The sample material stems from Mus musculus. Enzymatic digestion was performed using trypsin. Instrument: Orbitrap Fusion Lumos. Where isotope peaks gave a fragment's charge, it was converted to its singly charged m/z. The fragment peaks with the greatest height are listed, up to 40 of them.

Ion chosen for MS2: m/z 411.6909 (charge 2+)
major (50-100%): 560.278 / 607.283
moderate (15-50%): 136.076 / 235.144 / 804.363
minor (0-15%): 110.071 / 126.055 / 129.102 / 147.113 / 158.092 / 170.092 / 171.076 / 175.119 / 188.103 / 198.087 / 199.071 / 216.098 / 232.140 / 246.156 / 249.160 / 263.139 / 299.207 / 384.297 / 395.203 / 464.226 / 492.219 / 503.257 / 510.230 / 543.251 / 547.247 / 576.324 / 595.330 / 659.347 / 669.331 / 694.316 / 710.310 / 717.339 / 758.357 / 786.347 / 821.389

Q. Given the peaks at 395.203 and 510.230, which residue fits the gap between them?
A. Here the gap is 115.027, a match for serine (S) with formylation with its residue mass of 115.027.

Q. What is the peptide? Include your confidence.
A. QSPS(+27.99)YGR
Reliability: probable

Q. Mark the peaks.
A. 136.076 is Y immonium, 158.092 is y1-NH3, 175.119 is y1, 188.103 is a2, 198.087 is b2-H2O, 199.071 is b2-NH3, 216.098 is b2, 232.140 is y2, 395.203 is y3, 492.219 is y4-H2O, 510.230 is y4, 607.283 is y5, 694.316 is y6

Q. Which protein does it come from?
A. Hornerin (HRNR, Q86YZ3, Homo sapiens), residues 902 to 908.